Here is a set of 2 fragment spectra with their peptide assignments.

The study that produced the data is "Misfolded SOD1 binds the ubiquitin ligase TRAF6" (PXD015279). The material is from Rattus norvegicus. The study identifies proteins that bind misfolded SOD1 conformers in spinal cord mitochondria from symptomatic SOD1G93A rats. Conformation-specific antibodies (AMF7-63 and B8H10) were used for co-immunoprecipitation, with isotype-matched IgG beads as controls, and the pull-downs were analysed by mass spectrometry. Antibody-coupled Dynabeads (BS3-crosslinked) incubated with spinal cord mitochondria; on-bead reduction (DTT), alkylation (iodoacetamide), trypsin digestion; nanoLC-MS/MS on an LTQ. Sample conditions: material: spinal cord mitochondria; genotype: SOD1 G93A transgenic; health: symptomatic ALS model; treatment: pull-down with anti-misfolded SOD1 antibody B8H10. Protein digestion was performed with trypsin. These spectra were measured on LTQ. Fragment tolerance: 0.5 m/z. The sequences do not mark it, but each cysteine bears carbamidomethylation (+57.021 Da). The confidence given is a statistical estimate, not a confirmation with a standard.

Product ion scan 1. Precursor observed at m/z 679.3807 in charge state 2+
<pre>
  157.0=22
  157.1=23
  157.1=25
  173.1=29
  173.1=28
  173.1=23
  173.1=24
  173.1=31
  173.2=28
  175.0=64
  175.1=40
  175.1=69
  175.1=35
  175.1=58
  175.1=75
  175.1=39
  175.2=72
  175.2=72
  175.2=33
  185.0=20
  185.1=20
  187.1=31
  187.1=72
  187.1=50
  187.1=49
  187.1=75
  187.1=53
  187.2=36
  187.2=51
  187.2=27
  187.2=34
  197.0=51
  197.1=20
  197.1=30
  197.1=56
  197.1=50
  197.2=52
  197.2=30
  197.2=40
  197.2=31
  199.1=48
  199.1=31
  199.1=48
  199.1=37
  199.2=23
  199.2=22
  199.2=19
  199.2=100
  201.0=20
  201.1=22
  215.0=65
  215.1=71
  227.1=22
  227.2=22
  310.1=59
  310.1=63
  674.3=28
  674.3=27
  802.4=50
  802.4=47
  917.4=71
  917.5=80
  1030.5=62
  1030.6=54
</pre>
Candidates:
1. LTILDQSEAVIR, 90%
Annotation: 917.5 y8, 187.1 a2, 175.1 y1, 215.1 b2, 1030.5 y9, 197.1 b2-H2O, 802.4 y7, 674.3 y6, 157.1 y1-H2O

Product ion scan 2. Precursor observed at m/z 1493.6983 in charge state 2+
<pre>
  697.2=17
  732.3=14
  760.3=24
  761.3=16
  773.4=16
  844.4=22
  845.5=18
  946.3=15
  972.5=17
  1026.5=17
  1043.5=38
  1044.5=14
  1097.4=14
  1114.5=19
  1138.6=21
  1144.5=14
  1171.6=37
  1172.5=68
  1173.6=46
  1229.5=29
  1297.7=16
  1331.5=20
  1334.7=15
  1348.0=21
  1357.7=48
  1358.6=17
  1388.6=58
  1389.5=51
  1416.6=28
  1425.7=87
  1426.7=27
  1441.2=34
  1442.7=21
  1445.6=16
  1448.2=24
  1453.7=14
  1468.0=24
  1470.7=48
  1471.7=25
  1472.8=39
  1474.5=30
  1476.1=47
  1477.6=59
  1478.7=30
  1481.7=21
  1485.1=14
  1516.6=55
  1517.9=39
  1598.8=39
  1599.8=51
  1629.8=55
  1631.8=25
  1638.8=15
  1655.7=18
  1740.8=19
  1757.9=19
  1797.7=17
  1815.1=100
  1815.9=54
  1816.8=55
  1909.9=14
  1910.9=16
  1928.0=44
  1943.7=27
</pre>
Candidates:
1. HHQEEVGELLGQIQGCGAAQAQAQAEAR, 99%
Annotation: 1172.5 b10, 1388.6 y14, 1629.8 y16, 1516.6 y15, 1389.5 y14 M+1, 1470.7 b13, 1357.7 b12, 1173.6 b10 M+1, 1928.0 y19, 1598.8 b14, 1043.5 y10, 1171.6 y12, 1229.5 b11, 1471.7 b13 M+1, 760.3 b6, 844.4 y8, 1442.7 a13, 1331.5 y13, 1740.8 y17-NH3, 1757.9 y17, 1114.5 y11, 1655.7 b15, 1026.5 y10-NH3, 972.5 y9, 1358.6 b12 M+1, 1797.7 b16-H2O or y18-NH3, 773.4 y7, 946.3 b8, 1638.8 b15-NH3, 1453.7 b13-NH3, 1909.9 y19-H2O, 1097.4 y11-NH3, 732.3 a6, 1044.5 y10 M+1, 1144.5 a10